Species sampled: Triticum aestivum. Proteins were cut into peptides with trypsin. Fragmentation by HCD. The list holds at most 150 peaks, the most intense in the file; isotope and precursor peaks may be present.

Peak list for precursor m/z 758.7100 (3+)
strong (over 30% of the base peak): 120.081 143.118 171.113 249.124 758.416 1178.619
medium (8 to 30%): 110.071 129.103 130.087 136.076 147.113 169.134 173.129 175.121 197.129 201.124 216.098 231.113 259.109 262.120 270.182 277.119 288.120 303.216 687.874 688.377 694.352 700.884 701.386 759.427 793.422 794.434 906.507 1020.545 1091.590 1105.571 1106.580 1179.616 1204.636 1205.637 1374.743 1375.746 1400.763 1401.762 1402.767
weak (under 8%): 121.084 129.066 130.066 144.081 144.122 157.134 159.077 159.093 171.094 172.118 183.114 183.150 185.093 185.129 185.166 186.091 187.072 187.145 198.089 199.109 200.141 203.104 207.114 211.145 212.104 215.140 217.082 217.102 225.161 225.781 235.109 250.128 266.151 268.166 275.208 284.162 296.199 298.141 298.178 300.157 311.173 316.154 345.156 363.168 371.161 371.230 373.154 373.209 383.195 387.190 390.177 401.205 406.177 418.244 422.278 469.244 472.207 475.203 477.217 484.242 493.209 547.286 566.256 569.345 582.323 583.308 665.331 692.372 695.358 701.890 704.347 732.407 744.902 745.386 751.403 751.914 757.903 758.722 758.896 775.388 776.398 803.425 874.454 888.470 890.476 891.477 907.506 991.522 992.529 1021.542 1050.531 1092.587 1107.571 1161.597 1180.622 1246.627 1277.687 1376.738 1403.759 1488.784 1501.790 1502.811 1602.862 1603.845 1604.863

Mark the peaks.
120.08: Imm-F
249.12: a(2)
1178.62: y(10)
1374.74: y(12)
793.42: y(6)
129.10: y(1)-H2O
687.87: y(12)++
694.35: y(5)
277.12: b(2)
1179.62: y(10) iso1
1375.75: y(12) iso1
688.38: y(12)++ iso1
1020.55: y(8)
303.22: y(2)
1091.59: y(9)
147.11: y(1)
906.51: y(7)
259.11: b(2)-H2O
130.09: y(1)-NH3
363.17: int(FSQ)
406.18: b(3)-H2O
121.08: Imm-F iso1
1092.59: y(9) iso1
1180.62: y(10) iso2
1277.69: y(11)
695.36: y(5) iso1
744.90: y(13)++
547.29: y(4)
1161.60: y(10)-NH3
418.24: y(3)
1021.54: y(8) iso1
284.16: int(PVS)
345.16: int(FSQ-H2O)
250.13: a(2) iso1
311.17: int(NPV)
1488.78: y(13)
390.18: int(QFN)
469.24: int(PVSAN)
493.21: b(4)-H2O
266.15: int(PVS-H2O)
1376.74: y(12) iso2
907.51: y(7) iso1
582.32: int(PVSANI)

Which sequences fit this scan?
  EFFSQFNPVSANIVFEDRK	99%
Likely co-fragmented peptide: GIVTDAITTPVVNTSAYFFKK (3+, m/z 758.08): b(2) 171.11, b(3) 270.18, y(2) 275.21, b(4) 371.23, y(3) 422.28, y(4) 569.35, y(5) 732.41, y(7) 890.48, y(8) 991.52, y(9) 1105.57, y(10) 1204.64, y(12) 1400.76, y(14) 1602.86